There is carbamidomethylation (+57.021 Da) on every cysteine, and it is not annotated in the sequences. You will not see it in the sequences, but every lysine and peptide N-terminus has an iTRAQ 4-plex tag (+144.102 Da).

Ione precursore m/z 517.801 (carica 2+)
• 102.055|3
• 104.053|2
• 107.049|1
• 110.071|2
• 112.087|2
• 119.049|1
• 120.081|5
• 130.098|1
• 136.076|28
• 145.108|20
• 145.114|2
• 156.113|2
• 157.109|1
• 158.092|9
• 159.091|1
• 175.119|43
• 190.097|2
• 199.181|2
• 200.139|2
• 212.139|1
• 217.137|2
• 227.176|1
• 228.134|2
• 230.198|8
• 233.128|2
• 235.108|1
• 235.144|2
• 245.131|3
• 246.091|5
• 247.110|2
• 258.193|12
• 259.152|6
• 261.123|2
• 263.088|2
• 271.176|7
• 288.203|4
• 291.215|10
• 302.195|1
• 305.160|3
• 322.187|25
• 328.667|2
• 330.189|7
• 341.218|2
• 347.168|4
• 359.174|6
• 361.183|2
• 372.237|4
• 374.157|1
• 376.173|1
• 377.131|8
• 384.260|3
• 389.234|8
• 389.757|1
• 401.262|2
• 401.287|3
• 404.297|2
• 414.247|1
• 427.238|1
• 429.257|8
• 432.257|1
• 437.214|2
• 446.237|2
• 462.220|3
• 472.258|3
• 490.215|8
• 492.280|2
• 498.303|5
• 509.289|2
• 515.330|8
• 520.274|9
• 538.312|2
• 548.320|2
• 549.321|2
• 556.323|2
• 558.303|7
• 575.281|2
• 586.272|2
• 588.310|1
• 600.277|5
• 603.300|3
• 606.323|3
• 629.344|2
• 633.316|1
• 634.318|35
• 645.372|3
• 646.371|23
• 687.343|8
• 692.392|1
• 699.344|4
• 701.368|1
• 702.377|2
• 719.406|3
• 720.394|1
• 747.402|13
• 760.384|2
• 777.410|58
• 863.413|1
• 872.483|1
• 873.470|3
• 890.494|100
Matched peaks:
175.119  y1 +R
288.203  y2 +L
401.287  y3 +L
515.330  y4 +N
646.371  y5 +M
777.410  y6 +M
258.193  b1 +L
389.234  b2 +M
520.274  b3 +M
634.318  b4 +N
747.402  b5 +L
157.109  y1-H2O
158.092  y1-NH3
271.176  y2-NH3
384.260  y3-NH3
498.303  y4-NH3
629.344  y5-NH3
760.384  y6-NH3
230.198  a1
492.280  a3
606.323  a4
719.406  a5
509.289  prec-NH3^2
199.181  int(LL-CO)
200.139  int(NL-CO)
227.176  int(LL)
228.134  int(NL)
246.091  int(MN)
263.088  int(MM)
341.218  int(NLL)
359.174  int(MNL)
377.131  int(MMN)
472.258  int(MNLL)
490.215  int(MMNL)
104.053  M immonium
112.087  R-NH3 immonium
145.108  whole tag
Likeliest peptide: LMMNLLR (prob. 0.99)
PTMs: only the fixed ones
Formula: C42[13C]3H83N12[15N]O10S2
Theoretical neutral mass: 1033.5898 Da
Intensity explained: 51%
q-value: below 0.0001
Order not fixed by the main ion series: none

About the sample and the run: This sample is of Mus musculus origin. Sample details: material: sperm; itraq mix: Cmtm4 knockout and wild type. Digest: trypsin. Acquired on Q Exactive.